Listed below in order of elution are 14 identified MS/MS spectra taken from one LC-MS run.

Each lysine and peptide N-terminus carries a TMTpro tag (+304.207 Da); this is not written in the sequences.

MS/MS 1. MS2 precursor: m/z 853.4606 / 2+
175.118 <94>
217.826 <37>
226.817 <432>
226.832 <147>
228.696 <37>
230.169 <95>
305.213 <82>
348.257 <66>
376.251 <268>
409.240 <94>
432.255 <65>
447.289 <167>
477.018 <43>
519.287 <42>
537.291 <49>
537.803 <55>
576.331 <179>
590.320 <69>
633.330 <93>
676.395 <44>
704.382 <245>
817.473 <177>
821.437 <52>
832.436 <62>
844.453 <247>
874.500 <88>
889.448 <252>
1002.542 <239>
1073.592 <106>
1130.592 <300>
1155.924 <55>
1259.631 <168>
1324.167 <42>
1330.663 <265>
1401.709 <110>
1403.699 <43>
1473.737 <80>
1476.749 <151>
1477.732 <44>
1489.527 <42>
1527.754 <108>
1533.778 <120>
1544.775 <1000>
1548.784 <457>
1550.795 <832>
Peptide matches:
* AAEQLGQANSAVSR (prob. 99%)
Monoisotopic mass: 1704.9080 Da
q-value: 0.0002
Matched peaks:
mz,ion
175.118,y1+
305.213,intact tag
348.257,a1+
376.251,b1+
432.255,y4+
447.289,b2+
519.287,y5+
576.331,b3+
633.330,y6+
676.395,a4+
704.382,b4+
817.473,b5+
844.453,precursor-H2O++
874.500,b6+
889.448,y9+
1073.592,b8+
1130.592,y11+
1259.631,y12+
1330.663,y13+

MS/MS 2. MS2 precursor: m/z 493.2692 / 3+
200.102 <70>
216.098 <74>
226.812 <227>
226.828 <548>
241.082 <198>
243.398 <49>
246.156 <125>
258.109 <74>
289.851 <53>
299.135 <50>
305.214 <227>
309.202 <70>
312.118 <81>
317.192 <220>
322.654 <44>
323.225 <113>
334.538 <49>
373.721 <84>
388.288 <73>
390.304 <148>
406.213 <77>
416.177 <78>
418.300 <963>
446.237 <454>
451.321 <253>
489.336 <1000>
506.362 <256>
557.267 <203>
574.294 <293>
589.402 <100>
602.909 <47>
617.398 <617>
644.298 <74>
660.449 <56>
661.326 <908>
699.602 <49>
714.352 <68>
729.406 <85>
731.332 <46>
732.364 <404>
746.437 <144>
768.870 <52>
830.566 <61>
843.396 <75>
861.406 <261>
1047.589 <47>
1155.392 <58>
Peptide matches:
* LAQEASQEAAR (prob. 99%)
Monoisotopic mass: 1476.7857 Da
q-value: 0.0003
Matched peaks:
mz,ion
200.102,AQ internal
216.098,SQ internal
246.156,y2+
258.109,QE internal
305.214,intact tag
317.192,y3+
322.654,y6-NH3++
390.304,a1+
416.177,QEAS internal
418.300,b1+
446.237,y4+
489.336,b2+
557.267,y5-NH3+
574.294,y5+
589.402,a3+
617.398,b3+
644.298,y6-NH3+
661.326,y6+
714.352,y7-H2O+
729.406,b4-NH3+
732.364,y7+
746.437,b4+
843.396,y8-H2O+
861.406,y8+

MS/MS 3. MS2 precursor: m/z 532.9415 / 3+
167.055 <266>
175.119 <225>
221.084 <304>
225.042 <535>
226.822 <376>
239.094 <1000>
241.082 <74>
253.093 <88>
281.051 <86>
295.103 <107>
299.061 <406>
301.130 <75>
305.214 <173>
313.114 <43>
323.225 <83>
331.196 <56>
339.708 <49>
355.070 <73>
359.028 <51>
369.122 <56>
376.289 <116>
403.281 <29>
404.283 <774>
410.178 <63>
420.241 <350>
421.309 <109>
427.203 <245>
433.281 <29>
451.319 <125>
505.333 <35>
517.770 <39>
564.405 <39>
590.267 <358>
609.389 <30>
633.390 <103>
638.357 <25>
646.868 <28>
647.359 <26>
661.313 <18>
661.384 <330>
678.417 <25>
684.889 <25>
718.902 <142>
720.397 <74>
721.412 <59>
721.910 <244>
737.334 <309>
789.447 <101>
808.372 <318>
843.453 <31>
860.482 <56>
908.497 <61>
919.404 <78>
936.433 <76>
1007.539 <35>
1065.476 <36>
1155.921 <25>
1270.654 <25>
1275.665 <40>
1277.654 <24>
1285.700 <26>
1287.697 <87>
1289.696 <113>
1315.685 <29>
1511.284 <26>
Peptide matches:
* VQEQAFYHDR (prob. 99%)
Monoisotopic mass: 1595.8017 Da
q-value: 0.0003
Matched peaks:
mz,ion
175.119,y1+
305.214,intact tag
376.289,a1+
404.283,b1+
410.178,y3-NH3+
427.203,y3+
590.267,y4+
633.390,a3+
661.384,b3+
737.334,y5+
789.447,b4+
808.372,y6+
843.453,b5-NH3+
860.482,b5+
919.404,y7-NH3+
936.433,y7+
1007.539,b6+
1065.476,y8+

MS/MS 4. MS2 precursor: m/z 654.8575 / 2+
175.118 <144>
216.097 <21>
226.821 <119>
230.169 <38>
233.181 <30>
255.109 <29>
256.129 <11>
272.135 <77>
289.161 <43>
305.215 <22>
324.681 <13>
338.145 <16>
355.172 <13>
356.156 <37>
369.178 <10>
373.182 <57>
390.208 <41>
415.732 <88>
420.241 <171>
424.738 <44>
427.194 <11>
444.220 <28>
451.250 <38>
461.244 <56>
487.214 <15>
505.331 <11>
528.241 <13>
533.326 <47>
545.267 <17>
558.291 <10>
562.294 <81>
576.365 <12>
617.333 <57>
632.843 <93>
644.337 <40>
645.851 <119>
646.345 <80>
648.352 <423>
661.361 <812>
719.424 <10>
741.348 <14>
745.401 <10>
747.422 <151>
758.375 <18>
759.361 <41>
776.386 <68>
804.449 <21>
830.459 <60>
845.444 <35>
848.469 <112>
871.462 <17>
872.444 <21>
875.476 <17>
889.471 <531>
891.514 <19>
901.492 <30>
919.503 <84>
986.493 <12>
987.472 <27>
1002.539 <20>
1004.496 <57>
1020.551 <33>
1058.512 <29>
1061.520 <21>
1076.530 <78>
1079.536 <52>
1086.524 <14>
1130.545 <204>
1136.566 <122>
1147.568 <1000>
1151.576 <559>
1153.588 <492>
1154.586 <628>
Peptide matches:
* DLDVTATNR (prob. 99%)
Monoisotopic mass: 1307.7006 Da
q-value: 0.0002
Matched peaks:
mz,ion
175.118,y1+
216.097,TN internal
272.135,y2-NH3+
289.161,y2+
305.215,intact tag
373.182,y3-NH3+
390.208,y3+
420.241,b1+
444.220,y4-NH3+
461.244,y4+
505.331,a2+
533.326,b2+
545.267,y5-NH3+
562.294,y5+
644.337,y6-NH3+
645.851,precursor-H2O++
646.345,precursor-NH3++
648.352,b3+
661.361,y6+
719.424,a4+
747.422,b4+
758.375,y7-H2O+
759.361,y7-NH3+
776.386,y7+
830.459,b5-H2O+
848.469,b5+
871.462,y8-H2O+
872.444,y8-NH3+
889.471,y8+
891.514,a6+
901.492,b6-H2O+
919.503,b6+
1002.539,b7-H2O+
1020.551,b7+

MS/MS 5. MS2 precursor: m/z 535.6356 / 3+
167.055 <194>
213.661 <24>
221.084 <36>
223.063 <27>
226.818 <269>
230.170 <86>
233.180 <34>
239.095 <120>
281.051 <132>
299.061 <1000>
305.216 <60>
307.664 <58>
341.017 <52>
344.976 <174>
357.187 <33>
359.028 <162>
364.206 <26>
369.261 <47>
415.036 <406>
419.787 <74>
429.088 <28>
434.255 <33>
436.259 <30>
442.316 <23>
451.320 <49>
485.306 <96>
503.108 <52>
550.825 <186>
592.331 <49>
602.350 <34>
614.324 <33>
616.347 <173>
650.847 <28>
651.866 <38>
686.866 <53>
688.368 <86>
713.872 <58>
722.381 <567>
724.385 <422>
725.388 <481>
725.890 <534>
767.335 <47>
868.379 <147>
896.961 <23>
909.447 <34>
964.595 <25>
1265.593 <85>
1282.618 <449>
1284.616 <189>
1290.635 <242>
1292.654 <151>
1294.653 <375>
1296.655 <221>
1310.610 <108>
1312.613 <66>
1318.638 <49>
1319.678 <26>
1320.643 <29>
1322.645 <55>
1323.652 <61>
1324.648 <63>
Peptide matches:
* KTMMMAQR (prob. 90%)
Monoisotopic mass: 1603.8858 Da
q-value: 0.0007
Matched peaks:
mz,ion
305.216,intact tag
357.187,y3-NH3+
369.261,b1++
419.787,b2++
485.306,b3++
550.825,b4++
616.347,b5++
651.866,b6++
767.335,y6+
868.379,y7+

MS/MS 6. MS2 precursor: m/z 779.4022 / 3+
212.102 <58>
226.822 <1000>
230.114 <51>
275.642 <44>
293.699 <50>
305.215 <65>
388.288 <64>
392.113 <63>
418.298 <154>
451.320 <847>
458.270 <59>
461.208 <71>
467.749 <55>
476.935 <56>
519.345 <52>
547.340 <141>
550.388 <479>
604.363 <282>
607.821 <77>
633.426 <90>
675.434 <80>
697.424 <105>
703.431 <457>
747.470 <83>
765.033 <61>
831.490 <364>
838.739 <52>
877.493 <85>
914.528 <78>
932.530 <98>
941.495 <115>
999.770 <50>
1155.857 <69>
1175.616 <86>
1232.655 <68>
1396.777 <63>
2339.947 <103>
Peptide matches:
* LEGVQTQDGYDEM[Oxidation]VK (prob. 99%)
Monoisotopic mass: 2335.1863 Da
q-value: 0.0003
Matched peaks:
mz,ion
212.102,QT-H2O internal
230.114,QT internal
305.215,intact tag
392.113,DEM[Oxidation] internal
418.298,b1+
451.320,y1+
519.345,a2+
547.340,b2+
550.388,y2+
604.363,b3+
633.426,y3-CH4SO+
675.434,a4+
697.424,y3+
703.431,b4+
831.490,b5+
877.493,y5-CH4SO+
914.528,b6-H2O+
932.530,b6+
941.495,y5+
1175.616,b8+
1232.655,b9+

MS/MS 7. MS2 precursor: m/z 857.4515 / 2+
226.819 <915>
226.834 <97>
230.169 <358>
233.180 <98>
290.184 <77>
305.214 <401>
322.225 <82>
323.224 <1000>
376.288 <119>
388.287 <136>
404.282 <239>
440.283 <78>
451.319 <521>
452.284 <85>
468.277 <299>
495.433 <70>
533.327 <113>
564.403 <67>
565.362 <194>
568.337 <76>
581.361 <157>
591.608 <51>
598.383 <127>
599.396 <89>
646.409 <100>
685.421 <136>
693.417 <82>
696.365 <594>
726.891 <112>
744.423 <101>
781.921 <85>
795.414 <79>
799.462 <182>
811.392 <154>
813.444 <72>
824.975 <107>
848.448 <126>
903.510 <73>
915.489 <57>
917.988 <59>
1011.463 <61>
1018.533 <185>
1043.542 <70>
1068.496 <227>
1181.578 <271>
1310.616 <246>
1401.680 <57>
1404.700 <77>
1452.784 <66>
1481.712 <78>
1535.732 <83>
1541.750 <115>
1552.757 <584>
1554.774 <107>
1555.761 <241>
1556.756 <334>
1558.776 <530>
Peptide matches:
* VELGAEDYSTVAR (prob. 99%)
Monoisotopic mass: 1712.8906 Da
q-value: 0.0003
Matched peaks:
mz,ion
305.214,intact tag
376.288,a1+
404.282,b1+
533.327,b2+
646.409,b3+
685.421,b4-H2O+
696.365,y6+
811.392,y7+
848.448,precursor-H2O++
903.510,b6+
1011.463,y9+
1018.533,b7+
1068.496,y10+
1310.616,y12+

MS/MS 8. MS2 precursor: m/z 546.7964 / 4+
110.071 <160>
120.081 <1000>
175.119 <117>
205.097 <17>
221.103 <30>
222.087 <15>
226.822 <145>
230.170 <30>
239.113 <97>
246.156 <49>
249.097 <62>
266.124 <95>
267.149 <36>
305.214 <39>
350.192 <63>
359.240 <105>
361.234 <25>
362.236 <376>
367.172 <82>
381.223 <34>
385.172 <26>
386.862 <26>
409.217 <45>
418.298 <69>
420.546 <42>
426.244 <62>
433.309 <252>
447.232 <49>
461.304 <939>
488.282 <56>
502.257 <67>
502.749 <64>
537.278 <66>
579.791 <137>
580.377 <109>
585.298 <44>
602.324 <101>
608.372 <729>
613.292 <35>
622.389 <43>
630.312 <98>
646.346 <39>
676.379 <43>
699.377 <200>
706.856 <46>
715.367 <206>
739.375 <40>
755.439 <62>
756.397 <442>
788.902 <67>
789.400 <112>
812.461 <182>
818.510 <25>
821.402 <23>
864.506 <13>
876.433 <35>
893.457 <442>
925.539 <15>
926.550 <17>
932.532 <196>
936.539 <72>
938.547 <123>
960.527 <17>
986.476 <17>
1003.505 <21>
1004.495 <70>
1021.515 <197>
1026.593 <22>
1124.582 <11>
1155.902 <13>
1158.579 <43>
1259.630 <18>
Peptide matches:
* GVFFGLTHQHGPNELAR (prob. 99%)
Monoisotopic mass: 2183.1561 Da
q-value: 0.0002
Matched peaks:
mz,ion
110.071,imm. H
120.081,imm. F
175.119,y1+
205.097,FG internal
221.103,TH-H2O internal
239.113,TH internal
246.156,y2+
266.124,HQ internal
305.214,intact tag
350.192,y6++
359.240,y3+
362.236,b1+
367.172,THQ internal
386.862,y10+++
409.217,GLTH internal
420.546,y11+++
433.309,a2+
447.232,y8++
461.304,b2+
488.282,y4+
502.257,y9-H2O++
502.749,y9-NH3++
579.791,y10++
580.377,a3+
585.298,y5-NH3+
602.324,y5+
608.372,b3+
630.312,y11++
699.377,y6+
706.856,y13-NH3++
715.367,y13++
739.375,y7-NH3+
755.439,b4+
756.397,y7+
788.902,y14++
789.400,y14++ 13C
812.461,b5+
876.433,y8-NH3+
893.457,y8+
925.539,b6+
926.550,b6+ 13C
1003.505,y9-H2O+
1004.495,y9-NH3+
1021.515,y9+
1026.593,b7+
1158.579,y10+
1259.630,y11+

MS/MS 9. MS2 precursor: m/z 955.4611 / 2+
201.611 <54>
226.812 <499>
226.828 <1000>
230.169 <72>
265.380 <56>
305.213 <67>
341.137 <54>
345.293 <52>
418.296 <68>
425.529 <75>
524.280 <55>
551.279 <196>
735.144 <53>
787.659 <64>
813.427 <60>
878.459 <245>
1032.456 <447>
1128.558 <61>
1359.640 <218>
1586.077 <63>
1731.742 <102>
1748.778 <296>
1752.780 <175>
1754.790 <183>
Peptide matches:
* MDLVDYSEETFTR (prob. 90%)
Monoisotopic mass: 1908.9100 Da
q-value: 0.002
Matched peaks:
mz,ion
305.213,intact tag
524.280,y4+
551.279,b2+
878.459,b5+
1032.456,y8+
1128.558,b7+
1359.640,y11+

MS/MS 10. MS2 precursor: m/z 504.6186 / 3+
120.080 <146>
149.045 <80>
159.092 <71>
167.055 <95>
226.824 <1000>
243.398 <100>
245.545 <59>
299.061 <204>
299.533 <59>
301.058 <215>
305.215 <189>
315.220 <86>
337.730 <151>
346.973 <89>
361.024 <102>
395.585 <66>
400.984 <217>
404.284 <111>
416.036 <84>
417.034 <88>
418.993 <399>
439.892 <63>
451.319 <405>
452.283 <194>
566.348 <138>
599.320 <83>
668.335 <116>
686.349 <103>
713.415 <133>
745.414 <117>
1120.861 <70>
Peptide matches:
* FM[Oxidation]SLFDK (prob. 99%)
Monoisotopic mass: 1510.8351 Da
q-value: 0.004
Matched peaks:
mz,ion
120.080,imm. F
305.215,intact tag
451.319,y1+
452.283,b1+
566.348,y2+
599.320,b2+
668.335,b3-H2O+
686.349,b3+
713.415,y3+

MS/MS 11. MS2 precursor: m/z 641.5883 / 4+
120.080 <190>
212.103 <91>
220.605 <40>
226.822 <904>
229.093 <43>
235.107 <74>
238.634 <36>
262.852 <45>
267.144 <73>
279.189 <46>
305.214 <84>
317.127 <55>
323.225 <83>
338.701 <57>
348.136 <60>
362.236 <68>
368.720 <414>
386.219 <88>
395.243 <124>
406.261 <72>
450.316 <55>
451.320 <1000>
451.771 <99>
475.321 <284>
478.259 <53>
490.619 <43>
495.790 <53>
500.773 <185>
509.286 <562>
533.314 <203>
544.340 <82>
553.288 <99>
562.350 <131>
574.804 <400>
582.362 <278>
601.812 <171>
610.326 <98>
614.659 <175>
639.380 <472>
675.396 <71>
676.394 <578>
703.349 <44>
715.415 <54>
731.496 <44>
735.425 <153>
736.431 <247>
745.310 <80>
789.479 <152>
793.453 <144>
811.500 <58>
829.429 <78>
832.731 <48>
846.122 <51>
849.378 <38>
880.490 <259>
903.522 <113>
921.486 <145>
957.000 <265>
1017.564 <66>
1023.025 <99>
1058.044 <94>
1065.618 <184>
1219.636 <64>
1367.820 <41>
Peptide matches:
* GISNLNNMAMFSVSGPGMK (prob. 99%)
Monoisotopic mass: 2562.3254 Da
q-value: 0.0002
Matched peaks:
mz,ion
120.080,imm. F
212.103,GPG internal
229.093,NN internal
235.107,FS internal
305.214,intact tag
317.127,NMA internal
362.236,b1+
368.720,y4++
451.320,y1+
475.321,b2+
544.340,b3-H2O+
562.350,b3+
582.362,y2+
639.380,y3+
676.394,b4+
736.431,y4+
789.479,b5+
793.453,y5+
880.490,y6+
903.522,b6+
1017.564,b7+
1219.636,b9+

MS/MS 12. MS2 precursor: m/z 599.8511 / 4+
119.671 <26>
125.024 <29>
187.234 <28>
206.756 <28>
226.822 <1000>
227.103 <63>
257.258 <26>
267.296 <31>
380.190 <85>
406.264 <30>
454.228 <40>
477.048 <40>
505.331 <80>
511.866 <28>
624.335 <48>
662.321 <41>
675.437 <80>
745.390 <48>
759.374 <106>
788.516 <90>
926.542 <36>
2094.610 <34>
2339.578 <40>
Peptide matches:
* TVLGLPEVQLGLLPGSGGTQR (prob. 90%)
Monoisotopic mass: 2395.3759 Da
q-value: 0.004
Matched peaks:
mz,ion
380.190,y8++
406.264,b1+
454.228,PEVQ internal
505.331,b2+
624.335,PEVQLG internal
662.321,y7+
675.437,b4+
759.374,y8+
788.516,b5+

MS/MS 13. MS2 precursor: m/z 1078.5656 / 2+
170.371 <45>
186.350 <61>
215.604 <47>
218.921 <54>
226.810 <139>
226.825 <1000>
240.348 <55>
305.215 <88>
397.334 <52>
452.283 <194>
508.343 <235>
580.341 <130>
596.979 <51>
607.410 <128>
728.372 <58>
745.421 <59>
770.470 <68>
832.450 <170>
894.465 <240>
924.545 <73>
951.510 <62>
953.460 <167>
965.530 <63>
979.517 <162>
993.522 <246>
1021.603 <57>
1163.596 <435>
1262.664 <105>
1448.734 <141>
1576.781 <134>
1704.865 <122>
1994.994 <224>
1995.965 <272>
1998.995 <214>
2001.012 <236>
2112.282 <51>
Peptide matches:
* FQQGEVPLPSFWGGFR (prob. 90%)
Monoisotopic mass: 2155.1175 Da
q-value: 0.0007
Matched peaks:
mz,ion
305.215,intact tag
452.283,b1+
580.341,b2+
728.372,PLPSFW internal
894.465,b5+
953.460,y8+
965.530,a6+
993.522,b6+
1163.596,y10+
1262.664,y11+
1448.734,y13+
1576.781,y14+
1704.865,y15+

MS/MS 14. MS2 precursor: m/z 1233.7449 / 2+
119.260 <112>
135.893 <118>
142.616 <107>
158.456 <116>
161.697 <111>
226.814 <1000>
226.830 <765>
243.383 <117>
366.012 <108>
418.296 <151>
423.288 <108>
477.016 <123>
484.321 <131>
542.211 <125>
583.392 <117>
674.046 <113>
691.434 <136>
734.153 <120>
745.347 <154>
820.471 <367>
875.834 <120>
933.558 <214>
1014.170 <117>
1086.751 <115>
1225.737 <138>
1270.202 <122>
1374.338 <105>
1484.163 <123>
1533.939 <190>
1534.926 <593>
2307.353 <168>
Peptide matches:
* LTTAELPVIASLGIAEVPVIR (prob. 90%)
Monoisotopic mass: 2465.4794 Da
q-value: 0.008
Matched peaks:
mz,ion
418.296,b1+
484.321,y4+
583.392,y5+
691.434,b4+
820.471,b5+
933.558,b6+
1533.939,y15+

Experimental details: Protease for the digest: trypsin. Mass spectrometer used: Orbitrap Fusion Lumos.